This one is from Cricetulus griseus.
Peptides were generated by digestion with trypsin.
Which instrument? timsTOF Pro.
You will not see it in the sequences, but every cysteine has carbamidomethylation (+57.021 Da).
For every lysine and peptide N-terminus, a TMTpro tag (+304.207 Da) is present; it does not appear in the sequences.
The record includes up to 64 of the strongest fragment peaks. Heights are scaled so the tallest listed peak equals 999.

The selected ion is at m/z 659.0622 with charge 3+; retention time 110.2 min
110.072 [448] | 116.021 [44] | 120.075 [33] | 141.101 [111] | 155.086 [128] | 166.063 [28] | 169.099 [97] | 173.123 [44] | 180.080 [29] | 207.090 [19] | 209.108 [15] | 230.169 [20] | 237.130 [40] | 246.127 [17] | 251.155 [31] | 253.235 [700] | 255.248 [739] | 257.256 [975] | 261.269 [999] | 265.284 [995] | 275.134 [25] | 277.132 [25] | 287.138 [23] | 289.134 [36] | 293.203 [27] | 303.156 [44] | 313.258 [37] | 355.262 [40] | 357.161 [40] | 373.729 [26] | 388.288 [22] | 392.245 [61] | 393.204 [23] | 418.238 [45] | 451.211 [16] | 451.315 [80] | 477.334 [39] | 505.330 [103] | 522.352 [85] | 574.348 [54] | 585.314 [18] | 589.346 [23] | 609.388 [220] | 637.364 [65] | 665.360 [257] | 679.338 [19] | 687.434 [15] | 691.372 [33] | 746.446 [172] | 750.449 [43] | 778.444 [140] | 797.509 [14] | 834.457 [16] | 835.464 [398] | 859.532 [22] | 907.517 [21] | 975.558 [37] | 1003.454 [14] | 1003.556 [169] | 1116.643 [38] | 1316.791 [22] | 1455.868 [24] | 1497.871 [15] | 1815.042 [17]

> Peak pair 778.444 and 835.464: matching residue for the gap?
The spacing comes out at 57.020. That corresponds to glycine (G), residue mass 57.021.

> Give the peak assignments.
imm(H) = 110.072 | b5 = 835.464 | b3 = 665.360 | y3 = 609.388 | y4 = 746.446 | b7 = 1003.556 | b4 = 778.444 | b2 = 505.330 | y2 = 522.352 | y1 = 451.315 | a3 = 637.364 | b1 = 392.245 | a4 = 750.449 | a2 = 477.334 | b8 = 1116.643 | a7 = 975.558 | y4²⁺ = 373.729 | y5 = 859.532

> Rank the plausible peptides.
SLCLGPALIHSAK
Est. probability: 0.99

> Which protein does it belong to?
Succinate dehydrogenase cytochrome b560 subunit, mitochondrial (SDHC, P70097), residues 105 to 117 (not unique: other genes encoding it, 2).

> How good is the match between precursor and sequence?
The deviation from the calculated m/z of 659.0600 is +3.3 ppm.